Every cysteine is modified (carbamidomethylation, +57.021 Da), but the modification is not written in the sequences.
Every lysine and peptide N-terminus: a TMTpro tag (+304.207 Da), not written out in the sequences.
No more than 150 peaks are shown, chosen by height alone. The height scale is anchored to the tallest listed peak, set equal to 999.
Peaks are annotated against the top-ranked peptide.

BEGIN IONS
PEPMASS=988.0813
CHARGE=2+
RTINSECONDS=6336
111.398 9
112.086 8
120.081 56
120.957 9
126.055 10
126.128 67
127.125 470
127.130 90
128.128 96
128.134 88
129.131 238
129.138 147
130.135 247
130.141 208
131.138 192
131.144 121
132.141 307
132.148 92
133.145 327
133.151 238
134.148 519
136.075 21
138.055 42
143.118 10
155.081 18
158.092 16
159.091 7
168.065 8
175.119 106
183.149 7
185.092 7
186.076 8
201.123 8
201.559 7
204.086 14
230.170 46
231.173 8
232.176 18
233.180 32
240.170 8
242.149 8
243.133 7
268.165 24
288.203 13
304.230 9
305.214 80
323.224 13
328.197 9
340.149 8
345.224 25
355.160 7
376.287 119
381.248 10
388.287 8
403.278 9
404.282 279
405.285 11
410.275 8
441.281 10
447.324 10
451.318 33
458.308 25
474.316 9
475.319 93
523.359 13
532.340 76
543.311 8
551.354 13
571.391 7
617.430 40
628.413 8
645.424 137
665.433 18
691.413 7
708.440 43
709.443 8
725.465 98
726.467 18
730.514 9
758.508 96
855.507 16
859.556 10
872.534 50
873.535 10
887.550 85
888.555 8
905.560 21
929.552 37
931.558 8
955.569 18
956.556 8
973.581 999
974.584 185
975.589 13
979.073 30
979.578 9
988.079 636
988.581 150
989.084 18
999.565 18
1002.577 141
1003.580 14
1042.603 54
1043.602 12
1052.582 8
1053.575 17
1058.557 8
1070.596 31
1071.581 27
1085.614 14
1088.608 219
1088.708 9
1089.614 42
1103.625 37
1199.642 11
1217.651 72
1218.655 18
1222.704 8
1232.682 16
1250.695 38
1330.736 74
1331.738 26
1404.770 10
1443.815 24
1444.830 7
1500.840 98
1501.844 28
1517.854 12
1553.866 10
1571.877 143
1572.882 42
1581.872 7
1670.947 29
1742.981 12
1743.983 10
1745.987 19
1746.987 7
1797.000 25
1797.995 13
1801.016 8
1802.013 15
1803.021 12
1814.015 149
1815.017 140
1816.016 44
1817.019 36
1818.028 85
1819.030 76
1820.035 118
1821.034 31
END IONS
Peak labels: 175.119 y1 +R, 288.203 y2 +L, 345.224 y3 +G, 458.308 y4 +L, 571.391 y5 +L, 628.413 y6 +G, 725.465 y7 +P, 872.534 y8 +F, 973.581 y9 +T, 1088.608 y10 +D, 1217.651 y11 +E, 1330.736 y12 +L, 1443.815 y13 +L, 1500.840 y14 +G, 1571.877 y15 +A, 404.282 b1 +V, 475.319 b2 +A, 532.340 b3 +G, 645.424 b4 +L, 758.508 b5 +L, 887.550 b6 +E, 1002.577 b7 +D, 1103.625 b8 +T, 1250.695 b9 +F, 1404.770 b11 +PG, 1517.854 b12 +L, 158.092 y1-NH3, 328.197 y3-NH3, 441.281 y4-NH3, 708.440 y7-NH3, 855.507 y8-NH3, 955.569 y9-H2O, 956.556 y9-NH3, 1070.596 y10-H2O, 1071.581 y10-NH3, 1199.642 y11-H2O, 1553.866 y15-H2O, 1085.614 b8-H2O, 1232.682 b9-H2O, 376.287 a1, 447.324 a2, 617.430 a4, 730.514 a5, 859.556 a6, 974.584 a7, 1222.704 a9, 979.073 parent-H2O(2+), 988.079 parent(2+), 155.081 int. PG, 242.149 int. AGL, 243.133 int. LE, 268.165 int. PGL, 381.248 int. PGLL, 551.354 int. PGLLGL, 112.086 Imm-R-NH3, 120.081 Imm-F, 305.214 tag ion, 126.128 reporter ion, 127.125 reporter ion, 127.130 reporter ion, 128.128 reporter ion, 128.134 reporter ion, 129.131 reporter ion, 129.138 reporter ion, 130.135 reporter ion, 130.141 reporter ion, 131.138 reporter ion, 131.144 reporter ion, 132.141 reporter ion, 132.148 reporter ion, 133.145 reporter ion, 133.151 reporter ion, 134.148 reporter ion, 405.285 b1 iso1, 709.443 y7-NH3 iso1, 726.467 y7 iso1, 873.535 y8 iso1, 888.555 b6 iso1, 975.589 a7 iso1, 979.578 parent-H2O(2+) iso1, 988.581 parent(2+) iso1, 989.084 parent(2+) iso2, 1003.580 b7 iso1, 1089.614 y10 iso1, 1218.655 y11 iso1, 1331.738 y12 iso1, 1444.830 y13 iso1, 1501.844 y14 iso1, 1572.882 y15 iso1
Candidates: {"VAGLLEDTFPGLLGLR": "high, 99%"}
PTMs: only the fixed ones | Theoretical neutral mass: 1974.1475 Da | Error: +0.3 ppm | Share of listed intensity explained: 85% | Organism: Homo sapiens | Measured neutral mass: 1974.148 Da | Residues whose order the peaks leave open: none

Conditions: Organism(s): Homo sapiens. The digesting enzyme was trypsin. Fragmentation was carried out by HCD, with Orbitrap Exploris 480 as the instrument.